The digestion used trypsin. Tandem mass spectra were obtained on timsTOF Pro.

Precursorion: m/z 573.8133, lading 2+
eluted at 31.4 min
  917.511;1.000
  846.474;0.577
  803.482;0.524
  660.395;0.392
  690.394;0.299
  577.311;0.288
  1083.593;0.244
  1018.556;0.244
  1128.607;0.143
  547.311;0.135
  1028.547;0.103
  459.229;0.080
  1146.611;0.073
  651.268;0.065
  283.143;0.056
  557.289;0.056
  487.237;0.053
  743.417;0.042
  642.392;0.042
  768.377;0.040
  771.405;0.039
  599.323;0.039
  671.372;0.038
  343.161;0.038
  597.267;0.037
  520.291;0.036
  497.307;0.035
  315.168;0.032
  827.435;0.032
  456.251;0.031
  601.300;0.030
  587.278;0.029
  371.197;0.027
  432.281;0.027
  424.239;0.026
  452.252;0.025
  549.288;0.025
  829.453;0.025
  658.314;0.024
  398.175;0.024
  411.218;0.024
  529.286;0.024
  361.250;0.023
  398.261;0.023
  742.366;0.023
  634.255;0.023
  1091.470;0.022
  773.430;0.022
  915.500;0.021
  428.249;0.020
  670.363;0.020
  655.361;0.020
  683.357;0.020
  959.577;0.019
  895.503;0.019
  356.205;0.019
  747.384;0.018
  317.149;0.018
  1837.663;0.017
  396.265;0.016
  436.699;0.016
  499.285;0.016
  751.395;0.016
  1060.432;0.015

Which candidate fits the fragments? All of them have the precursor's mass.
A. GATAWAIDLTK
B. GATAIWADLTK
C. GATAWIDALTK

GATAWIDALTK, choice C. Matched b and y ions stand at 6 for A, 5 for B and 8 for C.

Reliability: very high, 99%
Fragment assignments:
283.143: b4-H2O
361.250: y3
432.281: y4
487.237: b5
547.311: y5
642.392: y6-H2O
660.395: y6
768.377: b8-H2O
829.453: y7-NH3
846.474: y7
917.511: y8
1018.556: y9
1146.611: parent